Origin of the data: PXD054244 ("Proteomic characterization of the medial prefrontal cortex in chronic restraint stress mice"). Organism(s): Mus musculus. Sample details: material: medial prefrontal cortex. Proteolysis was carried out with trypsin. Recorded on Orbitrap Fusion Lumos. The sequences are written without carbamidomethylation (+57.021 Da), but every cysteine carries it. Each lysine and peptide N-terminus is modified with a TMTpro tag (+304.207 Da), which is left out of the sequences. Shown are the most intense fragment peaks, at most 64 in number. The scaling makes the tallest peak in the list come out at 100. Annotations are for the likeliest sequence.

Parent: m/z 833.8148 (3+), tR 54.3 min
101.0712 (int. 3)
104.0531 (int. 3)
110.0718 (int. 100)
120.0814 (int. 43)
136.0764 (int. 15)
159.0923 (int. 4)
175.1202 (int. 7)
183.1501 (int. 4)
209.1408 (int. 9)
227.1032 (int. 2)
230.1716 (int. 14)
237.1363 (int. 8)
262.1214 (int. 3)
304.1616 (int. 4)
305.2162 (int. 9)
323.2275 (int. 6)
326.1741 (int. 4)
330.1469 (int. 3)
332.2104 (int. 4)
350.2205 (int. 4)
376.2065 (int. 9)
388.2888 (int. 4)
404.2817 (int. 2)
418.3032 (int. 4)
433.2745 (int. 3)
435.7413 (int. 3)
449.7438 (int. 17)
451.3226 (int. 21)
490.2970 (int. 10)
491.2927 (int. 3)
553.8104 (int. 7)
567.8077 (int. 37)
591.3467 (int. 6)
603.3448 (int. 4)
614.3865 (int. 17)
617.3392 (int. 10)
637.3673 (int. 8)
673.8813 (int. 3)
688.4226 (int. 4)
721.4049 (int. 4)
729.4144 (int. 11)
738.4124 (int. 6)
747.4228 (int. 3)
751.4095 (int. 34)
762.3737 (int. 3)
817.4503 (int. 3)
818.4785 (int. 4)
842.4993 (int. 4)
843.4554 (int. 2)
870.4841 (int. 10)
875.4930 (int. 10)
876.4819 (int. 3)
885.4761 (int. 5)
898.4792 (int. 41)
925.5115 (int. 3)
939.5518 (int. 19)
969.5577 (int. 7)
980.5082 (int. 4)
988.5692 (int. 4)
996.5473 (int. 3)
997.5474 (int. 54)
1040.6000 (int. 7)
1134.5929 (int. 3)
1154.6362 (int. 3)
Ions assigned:
- y1 +K, 451.3226
- y2 +Y, 614.3865
- y3 +D, 729.4144
- y4 +L, 842.4993
- y5 +P, 939.5518
- y6 +T, 1040.6000
- b2 +GQ, 490.2970
- b3 +F, 637.3673
- b4 +N, 751.4095
- b5 +F, 898.4792
- b6 +V, 997.5474
- b7(2+) +H, 567.8077
- b8(2+) +V, 617.3392
- b9(2+) +I, 673.8813
- a5, 870.4841
- a6, 969.5577
- int VH-CO, 209.1408
- int VH, 237.1363
- int FN, 262.1214
- int PLD, 326.1741
- int HVI, 350.2205
- Imm-Q, 101.0712
- Imm-H, 110.0718
- Imm-F, 120.0814
- Imm-Y, 136.0764
- whole tag, 305.2162
Candidates, best first:
1. GQFNFVHVIITPLDYK (98%)
Modifications: only the fixed ones
Molecular formula: C107[13C]14H185N23[15N]4O29
Calculated mass: 2498.4183 Da
Share of listed intensity explained: 73%
Backbone bonds with an ion: 14 of 15
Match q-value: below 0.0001
Residues the ladder does not order: G1-Q2